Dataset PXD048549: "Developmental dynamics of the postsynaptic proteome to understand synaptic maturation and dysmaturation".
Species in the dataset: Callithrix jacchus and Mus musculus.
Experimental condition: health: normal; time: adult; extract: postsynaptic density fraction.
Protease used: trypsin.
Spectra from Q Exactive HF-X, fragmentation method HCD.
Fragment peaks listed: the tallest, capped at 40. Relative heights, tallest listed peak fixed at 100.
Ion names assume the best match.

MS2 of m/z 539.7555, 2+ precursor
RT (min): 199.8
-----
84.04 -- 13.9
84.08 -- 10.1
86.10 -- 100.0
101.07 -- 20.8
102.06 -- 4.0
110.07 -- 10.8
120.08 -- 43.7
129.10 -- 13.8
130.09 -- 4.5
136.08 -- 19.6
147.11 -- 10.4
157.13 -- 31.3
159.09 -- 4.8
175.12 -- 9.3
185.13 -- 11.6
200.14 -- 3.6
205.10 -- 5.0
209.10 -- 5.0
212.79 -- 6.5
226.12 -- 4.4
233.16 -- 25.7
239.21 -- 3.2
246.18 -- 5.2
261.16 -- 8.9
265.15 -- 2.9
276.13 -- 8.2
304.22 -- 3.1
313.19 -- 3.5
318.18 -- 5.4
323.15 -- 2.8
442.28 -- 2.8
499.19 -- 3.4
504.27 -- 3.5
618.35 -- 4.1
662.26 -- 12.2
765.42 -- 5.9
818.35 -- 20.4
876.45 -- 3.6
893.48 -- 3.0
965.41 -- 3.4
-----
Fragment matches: 175.12 (y1 +R), 499.19 (y3 +C(cm)Y), 662.26 (y4 +Y), 818.35 (y6 +GV), 965.41 (y7 +F), 261.16 (b2 +LF), 318.18 (b3 +G), 233.16 (a2), 205.10 (int(FG)), 86.10 (L/I immonium), 120.08 (F immonium), 136.08 (Y immonium)
Top hit: LFGVYC(cm)YR
Confidence in the match: 99%
Chemical formula: C51H71N11O13S; Calculated mass: 1077.4954 Da; Precursor mass error: +1.0 ppm; Intensity explained: 55%; Backbone bonds with an ion: 6 of 7; Order not fixed by the main ion series: C6-Y7